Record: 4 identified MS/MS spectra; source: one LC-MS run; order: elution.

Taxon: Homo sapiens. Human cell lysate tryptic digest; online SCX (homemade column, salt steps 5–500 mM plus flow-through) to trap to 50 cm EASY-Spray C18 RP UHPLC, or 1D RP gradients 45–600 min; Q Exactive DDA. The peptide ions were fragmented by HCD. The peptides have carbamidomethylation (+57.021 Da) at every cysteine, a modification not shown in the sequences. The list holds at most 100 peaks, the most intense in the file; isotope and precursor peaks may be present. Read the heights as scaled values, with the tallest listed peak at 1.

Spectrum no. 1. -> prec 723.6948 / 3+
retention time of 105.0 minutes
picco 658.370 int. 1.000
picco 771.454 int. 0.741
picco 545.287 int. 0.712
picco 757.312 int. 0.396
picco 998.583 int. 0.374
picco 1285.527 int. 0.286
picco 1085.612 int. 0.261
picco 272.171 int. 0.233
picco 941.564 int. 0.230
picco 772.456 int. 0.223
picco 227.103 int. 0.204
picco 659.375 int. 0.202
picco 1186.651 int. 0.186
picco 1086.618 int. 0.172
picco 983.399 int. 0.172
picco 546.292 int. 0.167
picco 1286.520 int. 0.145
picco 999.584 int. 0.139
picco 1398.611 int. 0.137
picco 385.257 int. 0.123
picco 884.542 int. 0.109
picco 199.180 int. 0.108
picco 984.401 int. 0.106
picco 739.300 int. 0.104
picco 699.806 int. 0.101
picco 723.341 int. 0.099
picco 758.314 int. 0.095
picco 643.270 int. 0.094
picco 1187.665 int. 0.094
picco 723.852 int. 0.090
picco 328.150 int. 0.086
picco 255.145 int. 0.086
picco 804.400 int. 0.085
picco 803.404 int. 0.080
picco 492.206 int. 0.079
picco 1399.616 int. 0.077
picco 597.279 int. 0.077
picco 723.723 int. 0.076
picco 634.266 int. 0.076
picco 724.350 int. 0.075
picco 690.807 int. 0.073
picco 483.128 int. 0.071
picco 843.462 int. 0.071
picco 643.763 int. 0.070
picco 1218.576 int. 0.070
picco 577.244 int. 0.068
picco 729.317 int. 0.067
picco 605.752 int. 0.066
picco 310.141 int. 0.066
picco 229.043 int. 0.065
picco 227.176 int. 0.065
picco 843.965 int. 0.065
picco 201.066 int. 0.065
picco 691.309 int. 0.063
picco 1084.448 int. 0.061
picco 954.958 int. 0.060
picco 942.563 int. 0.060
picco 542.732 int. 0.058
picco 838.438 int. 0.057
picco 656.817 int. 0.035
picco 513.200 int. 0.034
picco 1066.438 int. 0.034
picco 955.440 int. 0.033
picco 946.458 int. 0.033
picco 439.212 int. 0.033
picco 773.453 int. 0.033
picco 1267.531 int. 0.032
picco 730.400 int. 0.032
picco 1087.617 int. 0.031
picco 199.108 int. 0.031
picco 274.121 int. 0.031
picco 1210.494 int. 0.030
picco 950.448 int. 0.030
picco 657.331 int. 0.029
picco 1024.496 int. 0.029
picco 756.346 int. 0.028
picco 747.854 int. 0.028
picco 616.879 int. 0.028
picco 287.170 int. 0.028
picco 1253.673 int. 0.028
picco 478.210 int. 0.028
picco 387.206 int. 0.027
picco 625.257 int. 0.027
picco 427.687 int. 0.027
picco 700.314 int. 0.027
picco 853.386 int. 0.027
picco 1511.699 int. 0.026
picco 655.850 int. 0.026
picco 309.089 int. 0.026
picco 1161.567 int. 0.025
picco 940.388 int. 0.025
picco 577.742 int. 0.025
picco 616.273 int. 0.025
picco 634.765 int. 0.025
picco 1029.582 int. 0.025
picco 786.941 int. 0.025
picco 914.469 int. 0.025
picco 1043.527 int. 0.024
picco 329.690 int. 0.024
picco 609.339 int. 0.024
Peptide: GLMHGTCPETSGGLLICLPR - confident, 99%
Precursor mass error: +3.9 ppm
Ions assigned: {"658.37": "y5+", "771.45": "y6+", "545.29": "y4+", "757.31": "b7+", "998.58": "y9+", "1285.53": "b13+", "1085.61": "y10+", "272.17": "y2+", "941.56": "y8+", "772.46": "y6+ 13C", "227.10": "PE internal", "659.38": "y5+ 13C", "1186.65": "y11+", "1086.62": "y10+ 13C", "983.40": "b9+", "546.29": "y4+ 13C", "1286.52": "b13+ 13C", "999.58": "y9+ 13C", "1398.61": "b14+", "385.26": "y3+", "884.54": "y7+", "199.18": "LL-CO internal", "984.40": "b9+ 13C", "739.30": "b7-H2O+", "699.81": "b14++", "758.31": "b7+ 13C", "643.27": "b13++", "328.15": "PET internal", "255.15": "y2-NH3+", "492.21": "b9++", "1399.62": "b14+ 13C", "597.28": "b6+", "634.27": "b13-H2O++", "690.81": "b14-H2O++", "577.24": "b11-H2O++", "729.32": "a7+", "605.75": "b12-H2O++", "310.14": "PET-H2O internal", "227.18": "LL internal", "691.31": "b14-H2O++ 13C", "1084.45": "b10+", "942.56": "y8+ 13C", "542.73": "b10++", "1066.44": "b10-H2O+", "439.21": "b4+", "773.45": "y6+ 13C2", "1267.53": "b13-H2O+", "1087.62": "y10+ 13C2", "199.11": "PE-CO internal", "274.12": "IC internal", "1210.49": "b12-H2O+", "756.35": "b15++", "387.21": "LIC internal", "427.69": "b8++", "700.31": "b14++ 13C", "1511.70": "b15+", "577.74": "b11-H2O++ 13C", "634.77": "b13-H2O++ 13C", "329.69": "y5++"}

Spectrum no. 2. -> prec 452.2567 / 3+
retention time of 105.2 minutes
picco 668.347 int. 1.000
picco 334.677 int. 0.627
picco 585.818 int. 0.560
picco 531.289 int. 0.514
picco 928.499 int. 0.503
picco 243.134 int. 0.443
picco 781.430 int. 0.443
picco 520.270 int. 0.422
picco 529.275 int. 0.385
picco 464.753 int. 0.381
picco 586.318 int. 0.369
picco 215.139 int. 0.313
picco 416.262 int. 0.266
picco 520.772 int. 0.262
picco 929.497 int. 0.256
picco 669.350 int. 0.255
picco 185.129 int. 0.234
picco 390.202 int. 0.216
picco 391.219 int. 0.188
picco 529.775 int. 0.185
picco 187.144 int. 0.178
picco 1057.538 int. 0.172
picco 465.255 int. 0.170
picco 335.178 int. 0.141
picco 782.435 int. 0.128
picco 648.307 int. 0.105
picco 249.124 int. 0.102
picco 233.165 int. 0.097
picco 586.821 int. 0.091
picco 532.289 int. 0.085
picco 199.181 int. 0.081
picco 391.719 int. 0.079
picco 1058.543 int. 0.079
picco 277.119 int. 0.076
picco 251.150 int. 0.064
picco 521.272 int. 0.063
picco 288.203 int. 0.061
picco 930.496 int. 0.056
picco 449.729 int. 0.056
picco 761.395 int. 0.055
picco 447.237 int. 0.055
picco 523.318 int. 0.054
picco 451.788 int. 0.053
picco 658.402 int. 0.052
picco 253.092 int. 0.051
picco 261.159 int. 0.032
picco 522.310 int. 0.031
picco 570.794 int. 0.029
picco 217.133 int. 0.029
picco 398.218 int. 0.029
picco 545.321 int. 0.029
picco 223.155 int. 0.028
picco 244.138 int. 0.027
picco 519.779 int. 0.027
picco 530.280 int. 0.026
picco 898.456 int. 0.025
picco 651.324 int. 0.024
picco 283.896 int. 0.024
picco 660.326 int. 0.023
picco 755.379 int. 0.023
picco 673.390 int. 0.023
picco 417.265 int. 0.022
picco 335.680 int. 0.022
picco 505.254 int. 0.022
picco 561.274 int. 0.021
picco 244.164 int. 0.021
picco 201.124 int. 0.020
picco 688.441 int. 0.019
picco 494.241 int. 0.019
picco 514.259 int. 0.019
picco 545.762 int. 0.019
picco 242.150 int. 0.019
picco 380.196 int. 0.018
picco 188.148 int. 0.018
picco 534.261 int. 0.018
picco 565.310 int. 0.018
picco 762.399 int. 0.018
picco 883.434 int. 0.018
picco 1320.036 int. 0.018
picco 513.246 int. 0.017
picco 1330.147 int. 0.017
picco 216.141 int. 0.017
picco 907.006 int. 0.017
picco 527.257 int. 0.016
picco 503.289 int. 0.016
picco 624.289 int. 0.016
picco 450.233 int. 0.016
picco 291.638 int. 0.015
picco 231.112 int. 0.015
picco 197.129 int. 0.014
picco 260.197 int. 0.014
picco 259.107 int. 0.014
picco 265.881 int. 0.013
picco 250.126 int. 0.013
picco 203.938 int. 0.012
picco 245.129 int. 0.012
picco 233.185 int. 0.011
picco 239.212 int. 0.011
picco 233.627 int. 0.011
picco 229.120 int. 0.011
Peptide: AIIQ[Deamidated]FLHDQLR - confident, 99%
Precursor mass error: +5.7 ppm
Ions assigned: {"668.35": "y5+", "334.68": "y5++", "585.82": "y9++", "531.29": "y4+", "928.50": "y7+", "243.13": "IQ[Deamidated] internal", "781.43": "y6+", "520.27": "y8-H2O++", "529.28": "y8++", "464.75": "y7++", "586.32": "y9++ 13C", "215.14": "IQ[Deamidated]-CO internal", "416.26": "y3+", "520.77": "y8-H2O++ 13C", "929.50": "y7+ 13C", "669.35": "y5+ 13C", "185.13": "b2+", "390.20": "IQ[Deamidated]F internal", "391.22": "y6++", "529.78": "y8++ 13C", "1057.54": "y8+", "465.26": "y7++ 13C", "335.18": "y5++ 13C", "782.44": "y6+ 13C", "249.12": "Q[Deamidated]F-CO internal", "233.17": "FL-CO internal", "586.82": "y9++ 13C2", "532.29": "y4+ 13C", "391.72": "y6++ 13C", "1058.54": "y8+ 13C", "277.12": "Q[Deamidated]F internal", "251.15": "LH internal", "521.27": "y8-H2O++ 13C2", "288.20": "y2+", "930.50": "y7+ 13C2", "253.09": "HD internal", "261.16": "FL internal", "398.22": "FLH internal", "223.16": "LH-CO internal", "244.14": "IQ[Deamidated] internal 13C", "530.28": "y8++ 13C2", "651.32": "y5-NH3+", "417.27": "y3+ 13C", "335.68": "y5++ 13C2", "514.26": "y4-NH3+", "242.15": "QL internal", "513.25": "FLHD internal", "216.14": "IQ[Deamidated]-CO internal 13C", "503.29": "IIQ[Deamidated]F internal", "250.13": "Q[Deamidated]F-CO internal 13C"}

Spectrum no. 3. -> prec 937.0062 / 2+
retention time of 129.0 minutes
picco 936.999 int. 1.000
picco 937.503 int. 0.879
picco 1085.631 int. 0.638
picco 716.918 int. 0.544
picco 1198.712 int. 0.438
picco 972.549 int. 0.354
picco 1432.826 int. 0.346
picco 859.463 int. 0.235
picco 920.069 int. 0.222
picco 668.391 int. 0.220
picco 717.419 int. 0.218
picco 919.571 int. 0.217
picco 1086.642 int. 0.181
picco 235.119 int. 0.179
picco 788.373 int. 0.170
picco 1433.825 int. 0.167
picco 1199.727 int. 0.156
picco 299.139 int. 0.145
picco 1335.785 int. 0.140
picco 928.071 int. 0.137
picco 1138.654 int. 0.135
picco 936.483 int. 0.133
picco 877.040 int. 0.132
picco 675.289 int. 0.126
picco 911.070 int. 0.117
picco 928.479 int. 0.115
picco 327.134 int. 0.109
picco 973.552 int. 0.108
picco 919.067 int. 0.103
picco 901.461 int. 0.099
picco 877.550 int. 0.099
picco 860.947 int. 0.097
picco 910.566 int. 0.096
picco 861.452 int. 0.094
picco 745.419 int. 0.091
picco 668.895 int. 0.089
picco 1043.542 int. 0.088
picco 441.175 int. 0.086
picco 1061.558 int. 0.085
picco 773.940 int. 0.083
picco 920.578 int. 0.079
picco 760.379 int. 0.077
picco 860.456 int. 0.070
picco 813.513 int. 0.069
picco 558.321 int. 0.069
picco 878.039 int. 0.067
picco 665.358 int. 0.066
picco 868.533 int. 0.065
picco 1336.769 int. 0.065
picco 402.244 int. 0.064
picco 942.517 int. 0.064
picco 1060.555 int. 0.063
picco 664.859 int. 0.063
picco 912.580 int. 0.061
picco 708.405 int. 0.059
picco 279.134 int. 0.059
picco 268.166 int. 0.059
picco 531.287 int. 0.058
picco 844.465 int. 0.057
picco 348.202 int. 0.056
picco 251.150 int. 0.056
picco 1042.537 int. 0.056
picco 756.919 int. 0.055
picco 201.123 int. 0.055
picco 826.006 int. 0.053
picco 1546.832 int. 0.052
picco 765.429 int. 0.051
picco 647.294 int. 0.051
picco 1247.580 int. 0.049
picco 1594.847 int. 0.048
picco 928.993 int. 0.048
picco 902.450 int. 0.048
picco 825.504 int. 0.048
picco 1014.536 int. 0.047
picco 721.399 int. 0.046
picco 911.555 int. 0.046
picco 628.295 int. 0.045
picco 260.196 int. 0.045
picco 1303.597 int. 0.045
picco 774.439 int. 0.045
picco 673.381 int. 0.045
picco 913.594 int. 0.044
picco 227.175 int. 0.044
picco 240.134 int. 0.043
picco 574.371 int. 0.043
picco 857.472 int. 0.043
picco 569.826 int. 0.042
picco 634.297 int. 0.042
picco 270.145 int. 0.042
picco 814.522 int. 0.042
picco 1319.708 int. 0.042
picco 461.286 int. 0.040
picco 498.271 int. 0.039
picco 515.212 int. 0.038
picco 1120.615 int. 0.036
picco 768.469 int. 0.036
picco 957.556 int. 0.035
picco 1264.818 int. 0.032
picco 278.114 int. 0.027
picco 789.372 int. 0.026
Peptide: YYNPHLLLNTLENLR - confident, 99%
Precursor mass error: +4.5 ppm
Ions assigned: {"937.00": "parent++", "937.50": "parent++ 13C", "1085.63": "y9+", "716.92": "y12++", "1198.71": "y10+", "972.55": "y8+", "1432.83": "y12+", "859.46": "y7+", "668.39": "y11++", "717.42": "y12++ 13C", "1086.64": "y9+ 13C", "235.12": "PH internal", "788.37": "b6+", "1433.83": "y12+ 13C", "299.14": "a2+", "1335.79": "y11+", "675.29": "b5+", "928.48": "parent-NH3++", "327.13": "b2+", "973.55": "y8+ 13C", "901.46": "b7+", "745.42": "y6+", "668.90": "y11++ 13C", "441.18": "b3+", "773.94": "y13++", "760.38": "a6+", "402.24": "y3+", "708.41": "y12-NH3++", "531.29": "y4+", "348.20": "PHL internal", "251.15": "HL internal", "765.43": "y13-NH3++", "647.29": "a5+", "1014.54": "b8+", "774.44": "y13++ 13C", "227.18": "LL internal", "574.37": "PHLLL internal", "461.29": "PHLL internal", "278.11": "YN internal", "789.37": "b6+ 13C"}

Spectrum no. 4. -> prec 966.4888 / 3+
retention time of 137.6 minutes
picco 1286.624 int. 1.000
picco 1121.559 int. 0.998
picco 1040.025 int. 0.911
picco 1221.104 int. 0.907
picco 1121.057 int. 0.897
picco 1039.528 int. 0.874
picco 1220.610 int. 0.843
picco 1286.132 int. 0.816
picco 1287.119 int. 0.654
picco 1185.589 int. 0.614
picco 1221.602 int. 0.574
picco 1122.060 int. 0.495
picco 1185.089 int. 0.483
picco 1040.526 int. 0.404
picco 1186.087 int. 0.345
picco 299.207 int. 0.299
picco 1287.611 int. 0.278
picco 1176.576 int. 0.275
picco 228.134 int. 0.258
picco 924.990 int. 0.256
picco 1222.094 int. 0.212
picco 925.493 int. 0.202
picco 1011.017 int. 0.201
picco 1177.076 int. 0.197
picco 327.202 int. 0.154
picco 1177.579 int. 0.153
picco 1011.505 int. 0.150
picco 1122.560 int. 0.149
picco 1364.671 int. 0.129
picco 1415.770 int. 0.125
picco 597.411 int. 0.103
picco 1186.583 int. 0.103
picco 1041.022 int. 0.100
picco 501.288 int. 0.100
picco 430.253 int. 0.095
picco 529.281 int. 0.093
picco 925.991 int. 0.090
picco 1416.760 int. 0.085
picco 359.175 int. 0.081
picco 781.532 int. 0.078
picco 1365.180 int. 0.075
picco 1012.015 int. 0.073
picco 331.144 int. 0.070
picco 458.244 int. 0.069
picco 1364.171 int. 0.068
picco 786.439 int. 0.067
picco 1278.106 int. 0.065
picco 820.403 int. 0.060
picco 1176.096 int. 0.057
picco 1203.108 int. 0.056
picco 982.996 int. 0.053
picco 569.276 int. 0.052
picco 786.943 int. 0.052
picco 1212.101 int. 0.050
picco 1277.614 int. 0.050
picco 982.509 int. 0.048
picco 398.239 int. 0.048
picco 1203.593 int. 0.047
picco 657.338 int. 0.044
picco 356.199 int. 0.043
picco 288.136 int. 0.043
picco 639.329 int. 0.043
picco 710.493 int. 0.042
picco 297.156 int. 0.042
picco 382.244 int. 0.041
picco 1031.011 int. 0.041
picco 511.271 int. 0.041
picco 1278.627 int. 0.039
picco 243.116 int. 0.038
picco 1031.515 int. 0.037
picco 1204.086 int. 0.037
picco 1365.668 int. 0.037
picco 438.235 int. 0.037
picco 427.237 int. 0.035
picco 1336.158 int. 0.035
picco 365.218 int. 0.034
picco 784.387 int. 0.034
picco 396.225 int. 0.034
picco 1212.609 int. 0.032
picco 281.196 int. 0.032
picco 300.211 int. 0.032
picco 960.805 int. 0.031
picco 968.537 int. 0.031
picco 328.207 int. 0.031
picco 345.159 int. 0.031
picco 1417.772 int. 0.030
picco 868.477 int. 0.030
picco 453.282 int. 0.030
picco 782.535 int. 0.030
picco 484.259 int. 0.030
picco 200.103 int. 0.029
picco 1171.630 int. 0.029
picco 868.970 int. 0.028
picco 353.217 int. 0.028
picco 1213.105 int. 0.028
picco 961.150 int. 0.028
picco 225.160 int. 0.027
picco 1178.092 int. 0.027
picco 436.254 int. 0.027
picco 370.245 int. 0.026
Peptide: GLGVMAQYGGDNYRPFCTEALPLLVR - confident, 99%
Precursor mass error: +2.8 ppm
Ions assigned: {"1286.62": "y22++ 13C", "1121.56": "y19++ 13C", "1040.03": "y18++ 13C", "1221.10": "y21++ 13C", "1121.06": "y19++", "1039.53": "y18++", "1220.61": "y21++", "1286.13": "y22++", "1287.12": "y22++ 13C2", "1185.59": "y20++ 13C", "1221.60": "y21++ 13C2", "1122.06": "y19++ 13C2", "1185.09": "y20++", "1040.53": "y18++ 13C2", "1186.09": "y20++ 13C2", "299.21": "y5++", "1287.61": "y22++ 13C3", "1176.58": "y20-NH3++", "228.13": "b3+", "924.99": "y15++", "1222.09": "y21++ 13C3", "925.49": "y15++ 13C", "1011.02": "y17++", "1177.08": "y20-NH3++ 13C", "327.20": "b4+", "1177.58": "y20-NH3++ 13C2", "1122.56": "y19++ 13C3", "1364.67": "y24++ 13C", "1415.77": "y12+", "597.41": "y5+", "1186.58": "y20++ 13C3", "1041.02": "y18++ 13C3", "501.29": "a6+", "529.28": "b6+", "925.99": "y15++ 13C2", "359.18": "GVMA internal", "781.53": "y7+", "1365.18": "y24++ 13C2", "331.14": "MAQ internal", "458.24": "b5+", "1364.17": "y24++", "786.44": "y13++", "1278.11": "y22-NH3++ 13C", "820.40": "b8+", "1176.10": "y20-H2O++", "786.94": "y13++ 13C", "1212.10": "y21-NH3++", "1277.61": "y22-NH3++", "982.51": "y16++", "657.34": "b7+", "288.14": "GVM internal", "639.33": "b7-H2O+", "710.49": "y6+", "1031.01": "y18-NH3++", "511.27": "b6-H2O+", "1031.52": "y18-NH3++ 13C", "1212.61": "y21-NH3++ 13C", "960.81": "parent-NH3+++", "328.21": "b4+ 13C", "782.54": "y7+ 13C", "200.10": "AQ internal", "1213.11": "y21-NH3++ 13C2", "370.25": "y3-NH3+"}